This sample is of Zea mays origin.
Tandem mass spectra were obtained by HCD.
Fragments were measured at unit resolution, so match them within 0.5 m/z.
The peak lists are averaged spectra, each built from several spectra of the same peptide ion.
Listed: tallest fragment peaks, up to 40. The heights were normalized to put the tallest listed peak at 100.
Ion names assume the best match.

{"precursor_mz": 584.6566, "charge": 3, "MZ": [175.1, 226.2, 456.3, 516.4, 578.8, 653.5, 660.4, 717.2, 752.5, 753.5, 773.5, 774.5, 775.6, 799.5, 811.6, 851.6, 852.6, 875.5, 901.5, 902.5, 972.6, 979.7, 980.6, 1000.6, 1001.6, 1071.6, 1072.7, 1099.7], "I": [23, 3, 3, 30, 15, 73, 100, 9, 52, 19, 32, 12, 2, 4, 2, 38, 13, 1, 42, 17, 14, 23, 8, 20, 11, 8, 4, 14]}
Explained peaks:
175.1,y1
456.3,b11+++
516.4,y4
578.8,p-H2O+++
653.5,y5
660.4,b5
717.2,y12++
752.5,y6
753.5,y6 13C
773.5,b6
774.5,b6 13C
851.6,y7
852.6,y7 13C
901.5,b7
902.5,b7 13C
972.6,a8
979.7,y8
980.6,y8 13C
1000.6,b8
1001.6,b8 13C
1099.7,b9
Possible peptides:
1. RYPQDIQVVHEVIR (99%)
Mods: none; Order not fixed by the main ion series: R1-Y2, P3-D5, V12-I13